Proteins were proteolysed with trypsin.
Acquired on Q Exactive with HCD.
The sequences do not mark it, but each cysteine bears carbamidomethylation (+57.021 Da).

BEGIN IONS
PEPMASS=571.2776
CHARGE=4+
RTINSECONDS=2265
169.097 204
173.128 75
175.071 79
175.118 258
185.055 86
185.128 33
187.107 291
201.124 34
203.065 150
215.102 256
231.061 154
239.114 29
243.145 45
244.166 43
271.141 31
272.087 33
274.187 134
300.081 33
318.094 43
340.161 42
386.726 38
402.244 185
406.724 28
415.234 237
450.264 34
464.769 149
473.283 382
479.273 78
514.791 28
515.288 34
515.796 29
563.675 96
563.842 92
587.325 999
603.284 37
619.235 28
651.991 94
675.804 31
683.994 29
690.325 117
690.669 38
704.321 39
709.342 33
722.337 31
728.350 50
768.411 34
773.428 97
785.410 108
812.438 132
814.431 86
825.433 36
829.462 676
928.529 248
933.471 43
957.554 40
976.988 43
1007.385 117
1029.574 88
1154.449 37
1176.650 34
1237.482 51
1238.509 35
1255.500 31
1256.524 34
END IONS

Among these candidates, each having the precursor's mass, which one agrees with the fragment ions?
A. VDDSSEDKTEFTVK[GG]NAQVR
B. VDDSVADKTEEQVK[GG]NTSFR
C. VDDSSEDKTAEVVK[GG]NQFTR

Answer: A

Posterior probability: 0.99
Ions assigned:
173.128 → int. TV-CO
175.071 → int. SS
175.118 → y1
185.055 → int. DS-H2O
187.107 → a2
201.124 → int. TV
203.065 → int. DS
215.102 → b2
231.061 → int. DD
274.187 → y2
300.081 → int. DDS-H2O
318.094 → int. DDS
402.244 → y3
406.724 → y6-NH3++
415.234 → y6++
464.769 → y7++
473.283 → y4
515.288 → y8++
587.325 → y5
728.350 → y18+++
812.438 → y6-NH3
825.433 → y13++
829.462 → y6
928.529 → y7
933.471 → y15++
976.988 → y16++
1029.574 → y8
1176.650 → y9